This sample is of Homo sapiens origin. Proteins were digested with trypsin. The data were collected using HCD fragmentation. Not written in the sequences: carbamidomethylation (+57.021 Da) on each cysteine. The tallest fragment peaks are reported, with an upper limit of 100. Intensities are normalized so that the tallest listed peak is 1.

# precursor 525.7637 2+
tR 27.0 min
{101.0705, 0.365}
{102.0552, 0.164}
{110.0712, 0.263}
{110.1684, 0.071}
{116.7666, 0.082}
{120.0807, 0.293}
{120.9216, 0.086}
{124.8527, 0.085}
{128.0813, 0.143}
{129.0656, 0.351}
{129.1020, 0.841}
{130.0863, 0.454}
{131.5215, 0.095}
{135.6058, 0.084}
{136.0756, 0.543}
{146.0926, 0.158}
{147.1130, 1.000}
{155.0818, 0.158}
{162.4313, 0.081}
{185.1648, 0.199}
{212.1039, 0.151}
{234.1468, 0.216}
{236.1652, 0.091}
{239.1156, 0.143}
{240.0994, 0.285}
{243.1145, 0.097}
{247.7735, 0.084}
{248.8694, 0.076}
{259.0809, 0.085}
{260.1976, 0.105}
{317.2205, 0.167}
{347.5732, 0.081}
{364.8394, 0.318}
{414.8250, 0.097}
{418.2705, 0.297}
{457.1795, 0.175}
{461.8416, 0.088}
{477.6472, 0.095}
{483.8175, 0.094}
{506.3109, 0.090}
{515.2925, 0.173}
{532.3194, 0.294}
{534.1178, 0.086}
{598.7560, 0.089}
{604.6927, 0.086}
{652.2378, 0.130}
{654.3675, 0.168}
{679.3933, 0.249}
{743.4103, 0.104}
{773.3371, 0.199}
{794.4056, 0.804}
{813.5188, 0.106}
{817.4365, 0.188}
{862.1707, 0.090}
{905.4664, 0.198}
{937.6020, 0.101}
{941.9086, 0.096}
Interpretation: QQN(+0.98)FNTGIK (prob. 98%)
Mods: deamidation on N3
Formula: C45H71N13O16
Mass error: -1.3 ppm
Share of listed intensity explained: 45%
Cleavages seen: 6 of 8
Precursor neutral mass: 1049.513 Da
Interpreted peaks: 101.0705 a1, 120.0807 immonium F, 129.1020 y1-H2O, 130.0863 y1-NH3, 147.1130 y1, 239.1156 b2-H2O, 240.0994 b2-NH3, 260.1976 y2, 317.2205 y3, 418.2705 y4, 515.2925 y5-NH3, 532.3194 y5, 794.4056 y7